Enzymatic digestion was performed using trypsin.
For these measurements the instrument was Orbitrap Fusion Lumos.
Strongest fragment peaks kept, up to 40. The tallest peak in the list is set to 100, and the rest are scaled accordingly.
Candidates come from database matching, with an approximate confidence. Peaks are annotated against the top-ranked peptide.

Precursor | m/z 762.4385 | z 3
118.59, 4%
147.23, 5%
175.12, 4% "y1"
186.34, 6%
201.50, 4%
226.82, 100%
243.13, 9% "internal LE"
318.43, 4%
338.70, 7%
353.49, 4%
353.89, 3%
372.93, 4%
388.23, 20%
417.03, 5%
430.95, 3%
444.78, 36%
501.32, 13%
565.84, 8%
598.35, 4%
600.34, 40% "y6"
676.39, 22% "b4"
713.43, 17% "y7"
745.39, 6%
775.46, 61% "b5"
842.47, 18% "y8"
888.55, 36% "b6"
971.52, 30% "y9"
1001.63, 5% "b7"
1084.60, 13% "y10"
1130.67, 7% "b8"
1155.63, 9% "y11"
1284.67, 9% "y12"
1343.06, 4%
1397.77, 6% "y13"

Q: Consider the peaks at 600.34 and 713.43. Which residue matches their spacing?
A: It works out to 113.09, which fits leucine or isoleucine (L/I) (residue mass 113.08).

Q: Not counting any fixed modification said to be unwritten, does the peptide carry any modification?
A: Yes. On the peptide: a TMTpro tag on the N-terminus.

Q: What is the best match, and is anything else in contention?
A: (tmtpro)-TVNGVILEALEEIPVAGTR (prob. 99%)

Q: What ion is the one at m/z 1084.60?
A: The ion at m/z 1084.60 is y10, corresponding to the last 10 residues (LEEIPVAGTR), charge 1+.